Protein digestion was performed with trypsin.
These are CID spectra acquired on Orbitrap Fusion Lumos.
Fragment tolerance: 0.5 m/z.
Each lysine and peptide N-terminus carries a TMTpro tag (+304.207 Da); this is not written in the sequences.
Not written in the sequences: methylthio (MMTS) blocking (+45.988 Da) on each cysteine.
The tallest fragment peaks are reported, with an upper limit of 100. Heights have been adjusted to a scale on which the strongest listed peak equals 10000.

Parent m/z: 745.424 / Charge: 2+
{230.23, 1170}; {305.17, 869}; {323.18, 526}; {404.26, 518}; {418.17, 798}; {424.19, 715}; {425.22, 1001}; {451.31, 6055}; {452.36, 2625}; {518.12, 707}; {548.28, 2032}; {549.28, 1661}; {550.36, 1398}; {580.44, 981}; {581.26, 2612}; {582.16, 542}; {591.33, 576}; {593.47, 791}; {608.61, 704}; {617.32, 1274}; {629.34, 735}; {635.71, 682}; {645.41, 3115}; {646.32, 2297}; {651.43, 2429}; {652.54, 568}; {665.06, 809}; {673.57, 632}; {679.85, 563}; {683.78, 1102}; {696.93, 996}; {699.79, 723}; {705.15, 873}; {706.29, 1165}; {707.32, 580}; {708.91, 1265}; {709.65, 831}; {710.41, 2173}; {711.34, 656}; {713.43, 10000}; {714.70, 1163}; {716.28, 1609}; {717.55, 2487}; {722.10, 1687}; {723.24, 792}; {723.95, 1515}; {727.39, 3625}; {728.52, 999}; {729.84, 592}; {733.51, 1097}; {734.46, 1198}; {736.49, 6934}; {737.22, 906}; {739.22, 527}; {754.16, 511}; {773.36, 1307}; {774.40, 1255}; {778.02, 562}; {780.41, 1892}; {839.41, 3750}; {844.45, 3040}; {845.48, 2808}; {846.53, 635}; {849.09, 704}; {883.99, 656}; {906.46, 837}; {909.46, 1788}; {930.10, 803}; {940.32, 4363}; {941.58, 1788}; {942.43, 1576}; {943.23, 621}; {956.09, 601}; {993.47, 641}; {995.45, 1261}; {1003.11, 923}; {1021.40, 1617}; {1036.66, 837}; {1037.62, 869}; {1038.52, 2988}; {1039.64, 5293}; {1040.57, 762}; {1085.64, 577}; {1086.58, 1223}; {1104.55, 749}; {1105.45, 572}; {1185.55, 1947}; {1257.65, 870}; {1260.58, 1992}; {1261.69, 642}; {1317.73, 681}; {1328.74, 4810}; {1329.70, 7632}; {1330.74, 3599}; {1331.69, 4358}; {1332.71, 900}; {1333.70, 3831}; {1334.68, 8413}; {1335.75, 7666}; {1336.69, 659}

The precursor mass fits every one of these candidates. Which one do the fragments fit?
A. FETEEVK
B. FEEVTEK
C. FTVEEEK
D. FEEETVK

Select D (FEEETVK). Per candidate, the matched b and y ions number 10 for A, 9 for B, 7 for C and 12 for D.

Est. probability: 99%
Assigned peaks: 424.19 is a1; 451.31 is y1; 550.36 is y2; 581.26 is b2; 582.16 is b2 M+1; 651.43 is y3; 652.54 is y3 M+1; 710.41 is b3; 711.34 is b3 M+1; 736.49 is prec-18(2+); 780.41 is y4; 839.41 is b4; 909.46 is y5; 940.32 is b5; 1038.52 is y6; 1039.64 is b6; 1040.57 is b6 M+1